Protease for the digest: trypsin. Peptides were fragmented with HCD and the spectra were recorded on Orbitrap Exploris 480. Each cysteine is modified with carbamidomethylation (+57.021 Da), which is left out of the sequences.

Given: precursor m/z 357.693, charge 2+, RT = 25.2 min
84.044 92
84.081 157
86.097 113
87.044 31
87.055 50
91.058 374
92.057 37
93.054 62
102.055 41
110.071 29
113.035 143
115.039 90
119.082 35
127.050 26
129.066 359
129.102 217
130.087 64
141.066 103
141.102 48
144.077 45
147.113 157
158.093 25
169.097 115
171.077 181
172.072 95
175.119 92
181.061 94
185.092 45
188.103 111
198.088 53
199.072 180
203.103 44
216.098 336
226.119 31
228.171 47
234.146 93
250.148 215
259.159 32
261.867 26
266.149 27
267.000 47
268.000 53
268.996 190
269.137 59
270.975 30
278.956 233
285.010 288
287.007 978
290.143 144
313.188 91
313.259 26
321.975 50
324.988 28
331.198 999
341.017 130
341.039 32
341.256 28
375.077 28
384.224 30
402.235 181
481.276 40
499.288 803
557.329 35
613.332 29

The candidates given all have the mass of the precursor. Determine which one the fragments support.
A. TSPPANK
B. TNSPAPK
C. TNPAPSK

C = TNPAPSK.

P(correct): 0.99
Explained peaks: y3 = 331.198 | y5 = 499.288 | b2 = 216.098 | y1-H2O = 129.102 | y5(2+) = 250.148 | y4 = 402.235 | b2-NH3 = 199.072 | imm K-NH3 = 84.081 | y1 = 147.113 | a2 = 188.103 | y2 = 234.146 | y3-H2O = 313.188 | y1-NH3 = 130.087 | b2-H2O = 198.088 | imm N = 87.055 | y5-H2O = 481.276 | y4-H2O = 384.224 | y6 = 613.332 | internal PAP = 266.149